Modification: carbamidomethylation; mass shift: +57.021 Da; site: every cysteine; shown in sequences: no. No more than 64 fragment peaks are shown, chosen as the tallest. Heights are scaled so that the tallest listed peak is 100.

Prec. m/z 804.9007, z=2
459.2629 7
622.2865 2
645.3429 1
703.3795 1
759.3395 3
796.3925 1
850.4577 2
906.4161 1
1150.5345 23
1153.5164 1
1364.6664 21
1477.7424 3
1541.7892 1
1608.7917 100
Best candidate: MIK(hib)PFFHSLCDK - very likely, 90%
PTMs: hydroxyisobutyrylation on K3 | Elemental formula: C74H113N17O19S2 | Precursor mass error: +1.8 ppm | Explained intensity: 98% | Bond coverage: 6 of 11 | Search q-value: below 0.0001 | Protein's organism: Mus musculus | Order taken from the database: P4-F5, S8-K12
Fragment matches: 459.2629 b3 | 622.2865 y5 | 703.3795 b5 | 759.3395 y6 | 796.3925 prec-17(2+) | 850.4577 b6 | 906.4161 y7 | 1150.5345 y9 | 1364.6664 y10 | 1477.7424 y11 | 1608.7917 prec

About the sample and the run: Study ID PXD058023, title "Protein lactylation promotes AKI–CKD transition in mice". The sample was obtained from Mus musculus. Sample conditions: material: kidney. The protein sample was treated with trypsin for digestion. Note that the instrument was timsTOF Pro. Fragments with a clear isotope pattern were recalculated as singly charged ions.